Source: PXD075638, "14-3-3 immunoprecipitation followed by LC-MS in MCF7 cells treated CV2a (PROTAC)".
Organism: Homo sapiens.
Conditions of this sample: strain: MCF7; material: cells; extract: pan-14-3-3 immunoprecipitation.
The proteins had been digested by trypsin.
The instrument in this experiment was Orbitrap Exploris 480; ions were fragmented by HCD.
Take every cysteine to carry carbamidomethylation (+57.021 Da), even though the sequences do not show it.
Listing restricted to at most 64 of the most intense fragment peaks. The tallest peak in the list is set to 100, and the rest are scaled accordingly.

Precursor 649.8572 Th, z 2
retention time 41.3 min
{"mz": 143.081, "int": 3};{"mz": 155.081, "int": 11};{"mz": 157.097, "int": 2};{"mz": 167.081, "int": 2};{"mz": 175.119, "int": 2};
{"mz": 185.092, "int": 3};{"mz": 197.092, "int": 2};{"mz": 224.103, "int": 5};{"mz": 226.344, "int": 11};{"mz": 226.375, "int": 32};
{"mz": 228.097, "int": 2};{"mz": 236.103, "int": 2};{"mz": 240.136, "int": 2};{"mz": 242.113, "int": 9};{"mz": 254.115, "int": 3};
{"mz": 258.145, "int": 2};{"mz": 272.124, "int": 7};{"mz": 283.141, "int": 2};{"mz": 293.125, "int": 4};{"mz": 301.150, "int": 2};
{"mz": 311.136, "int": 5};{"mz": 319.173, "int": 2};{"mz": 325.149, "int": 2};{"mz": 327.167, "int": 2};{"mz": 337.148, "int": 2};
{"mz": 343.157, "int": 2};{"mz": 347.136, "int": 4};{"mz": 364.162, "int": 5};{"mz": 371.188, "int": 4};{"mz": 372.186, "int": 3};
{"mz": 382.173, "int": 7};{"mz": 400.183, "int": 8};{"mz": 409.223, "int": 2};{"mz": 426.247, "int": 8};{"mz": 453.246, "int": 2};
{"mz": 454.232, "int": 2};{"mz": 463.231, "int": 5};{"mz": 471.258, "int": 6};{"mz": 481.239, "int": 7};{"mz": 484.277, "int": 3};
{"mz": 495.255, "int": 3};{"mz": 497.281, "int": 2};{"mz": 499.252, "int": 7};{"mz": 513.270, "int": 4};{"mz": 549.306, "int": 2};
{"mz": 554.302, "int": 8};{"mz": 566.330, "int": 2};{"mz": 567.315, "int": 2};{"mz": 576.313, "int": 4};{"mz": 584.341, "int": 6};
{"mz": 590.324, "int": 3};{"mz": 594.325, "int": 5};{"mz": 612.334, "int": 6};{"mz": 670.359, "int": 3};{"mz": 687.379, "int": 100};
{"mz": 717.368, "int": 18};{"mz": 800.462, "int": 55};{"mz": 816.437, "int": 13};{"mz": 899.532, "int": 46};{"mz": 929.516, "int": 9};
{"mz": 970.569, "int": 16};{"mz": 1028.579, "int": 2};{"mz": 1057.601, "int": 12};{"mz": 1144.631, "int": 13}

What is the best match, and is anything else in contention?
* GPSSAVLPSALGSR, probability 0.99

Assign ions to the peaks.
155.081 b2
157.097 int PS-CO
167.081 int PS-H2O
175.119 y1
185.092 int PS
224.103 b3-H2O
240.136 int SAV-H2O
242.113 b3
258.145 int SAV
311.136 b4-H2O
319.173 y3
372.186 a5
382.173 b5-H2O
400.183 b5
471.258 a6
481.239 b6-H2O
499.252 b6
513.270 int PSALGS
584.341 a7
590.324 y6
594.325 b7-H2O
612.334 b7
687.379 y7
800.462 y8
899.532 y9
970.569 y10
1057.601 y11
1144.631 y12
Probably mixed in: AAEVLVYGAPPGR, 2+, precursor 650.36. Ions: b2 143.081, b3 272.124, y4 426.247, b5 484.277, y5 497.281, y6 554.302, y7 717.368, y8 816.437, y9 929.516